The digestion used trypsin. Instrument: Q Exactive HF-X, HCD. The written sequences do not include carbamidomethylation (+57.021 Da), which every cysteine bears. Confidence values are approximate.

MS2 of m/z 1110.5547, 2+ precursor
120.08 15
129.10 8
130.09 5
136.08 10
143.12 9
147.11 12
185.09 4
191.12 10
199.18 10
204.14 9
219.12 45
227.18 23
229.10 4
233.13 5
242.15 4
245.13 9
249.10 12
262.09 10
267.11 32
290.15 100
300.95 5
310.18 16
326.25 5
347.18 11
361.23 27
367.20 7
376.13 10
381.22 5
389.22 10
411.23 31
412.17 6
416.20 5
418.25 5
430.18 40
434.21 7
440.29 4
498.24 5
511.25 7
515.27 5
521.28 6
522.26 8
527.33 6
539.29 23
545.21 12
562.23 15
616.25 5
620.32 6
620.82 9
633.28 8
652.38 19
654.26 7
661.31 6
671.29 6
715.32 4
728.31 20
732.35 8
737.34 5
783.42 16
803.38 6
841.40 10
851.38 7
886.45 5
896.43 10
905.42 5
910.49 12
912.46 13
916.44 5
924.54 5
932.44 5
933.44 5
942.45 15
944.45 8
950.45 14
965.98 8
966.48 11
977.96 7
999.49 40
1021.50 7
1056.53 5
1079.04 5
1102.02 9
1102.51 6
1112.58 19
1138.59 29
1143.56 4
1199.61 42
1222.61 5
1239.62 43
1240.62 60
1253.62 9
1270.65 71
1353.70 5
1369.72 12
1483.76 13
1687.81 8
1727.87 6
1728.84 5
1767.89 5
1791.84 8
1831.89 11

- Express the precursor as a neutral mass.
  The expression (m/z − 1.00728) × 2 evaluates to 2219.095 Da.

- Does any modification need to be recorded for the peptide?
  Yes, record oxidation on M8.

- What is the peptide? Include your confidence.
  #1 FAAVGSGM(ox)NVASLSEMLQTYK - 99%

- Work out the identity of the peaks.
  147.11: y(1) +K, 310.18: y(2) +Y, 411.23: y(3) +T, 539.29: y(4) +Q, 652.38: y(5) +L, 783.42: y(6) +M, 912.46: y(7) +E, 999.49: y(8) +S, 1112.58: y(9) +L, 1199.61: y(10) +S, 1270.65: y(11) +A, 1369.72: y(12) +V, 1483.76: y(13) +N, 1831.89: y(17), 916.44: y(17)^2+, 965.98: y(18)^2+ +V, 219.12: b(2) +FA, 290.15: b(3) +A, 389.22: b(4) +V, 737.34: b(8), 851.38: b(9) +N, 950.45: b(10) +V, 1021.50: b(11) +A, 129.10: y(1)-H2O, 130.09: y(1)-NH3, 521.28: y(4)-H2O, 522.26: y(4)-NH3, 1253.62: y(11)-NH3, 1767.89: y(17)-CH4SO, 515.27: b(6)-H2O, 886.45: b(10)-CH4SO, 932.44: b(10)-H2O, 191.12: a(2), 361.23: a(4), 242.15: int. LQ, 262.09: int. M(ox)N, 120.08: imm(F), 136.08: imm(Y), 933.44: b(10)-H2O 13C, 966.48: y(18)^2+ 13C